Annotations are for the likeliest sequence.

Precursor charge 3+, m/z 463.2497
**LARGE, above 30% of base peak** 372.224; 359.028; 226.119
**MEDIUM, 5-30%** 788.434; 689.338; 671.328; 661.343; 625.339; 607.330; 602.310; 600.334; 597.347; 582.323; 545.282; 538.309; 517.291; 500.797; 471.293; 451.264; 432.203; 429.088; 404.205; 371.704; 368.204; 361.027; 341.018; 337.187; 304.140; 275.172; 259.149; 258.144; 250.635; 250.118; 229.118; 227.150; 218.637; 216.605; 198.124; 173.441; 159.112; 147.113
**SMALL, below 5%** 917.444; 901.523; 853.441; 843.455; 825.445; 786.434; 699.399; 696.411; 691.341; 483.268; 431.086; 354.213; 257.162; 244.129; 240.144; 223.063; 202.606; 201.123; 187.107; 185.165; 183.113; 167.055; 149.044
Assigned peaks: 147.11 -> y1+, 159.11 -> internal SV-CO, 187.11 -> internal SV, 198.12 -> internal PQ-CO, 201.12 -> internal VE-CO, 216.61 -> b3++, 226.12 -> internal PQ, 229.12 -> internal VE, 240.14 -> b2-CH4SO+, 244.13 -> internal GSV, 257.16 -> y2-H2O+, 258.14 -> y2-NH3+, 275.17 -> y2+, 304.14 -> b2+, 354.21 -> y3-H2O+, 368.20 -> b3-CH4SO+, 372.22 -> y3+, 404.21 -> a3+, 432.20 -> b3+, 471.29 -> y4+, 517.29 -> a4+, 538.31 -> b5-CH4SO+, 545.28 -> b4+, 582.32 -> y5-H2O+, 600.33 -> y5+, 602.31 -> b5+, 625.34 -> b6-CH4SO+, 661.34 -> a6+, 671.33 -> b6-H2O+, 689.34 -> b6+, 699.40 -> y6+, 786.43 -> y7+, 825.45 -> y8-H2O+, 843.46 -> y8+, 917.44 -> b8+
Candidate sequences:
* M[Oxidation]RQIGSVEVPQK, very high, 99%
Modifications: oxidation on M1 | Elemental formula: C58H102N18O19S | Calculated mass: 1386.7289 Da | Mass error: -1.2 ppm | Intensity explained: 63% | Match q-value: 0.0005 | Species: Clostridioides difficile

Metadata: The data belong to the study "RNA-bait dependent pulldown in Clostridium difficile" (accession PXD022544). The sample comes from Clostridioides difficile 630. Recorded for this sample: strain: 630; material: cell lysate; extract: RNA-bait pull-down eluate (streptavidin beads). The digestion used trypsin. Peptides were fragmented with HCD and the spectra were recorded on Orbitrap Fusion.